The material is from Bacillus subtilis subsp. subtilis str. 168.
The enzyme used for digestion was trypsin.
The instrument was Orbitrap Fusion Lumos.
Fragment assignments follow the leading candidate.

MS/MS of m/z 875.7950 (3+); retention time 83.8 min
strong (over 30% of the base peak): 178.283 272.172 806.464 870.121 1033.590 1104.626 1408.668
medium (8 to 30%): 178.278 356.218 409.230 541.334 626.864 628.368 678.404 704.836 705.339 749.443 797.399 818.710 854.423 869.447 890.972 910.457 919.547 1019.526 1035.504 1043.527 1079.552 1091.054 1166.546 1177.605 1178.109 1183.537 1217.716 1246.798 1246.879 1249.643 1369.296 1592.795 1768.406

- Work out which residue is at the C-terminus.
  The residue is arginine (R).

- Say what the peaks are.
  272.172 [y2] | 356.218 [int. LEL] | 409.230 [y3] | 541.334 [b5] | 628.368 [b6] | 678.404 [y6] | 704.836 [b12(2+)] | 705.339 [b12(2+)+i] | 749.443 [y7] | 806.464 [y8] | 870.121 [precursor-NH3(3+)] | 910.457 [b16(2+)] | 919.547 [y9] | 1033.590 [y10] | 1035.504 [b9] | 1043.527 [b20-H2O(2+)] | 1091.054 [y20-NH3(2+)] | 1104.626 [y11] | 1166.546 [b10] | 1177.605 [b22(2+)] | 1178.109 [b22(2+)+i] | 1217.716 [y12] | 1408.668 [b12] | 1592.795 [b14]

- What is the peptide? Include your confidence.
  KLEGISYDEMLELANLGAGVLHPR
P(correct): 99%
Also possible: nothing close

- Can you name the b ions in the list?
  b5, b6, b9, b10, b12, b14, b16 and b22.

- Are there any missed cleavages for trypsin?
  1: after K1.

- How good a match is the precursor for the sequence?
  Computed m/z 875.7950, giving 0.0 ppm error.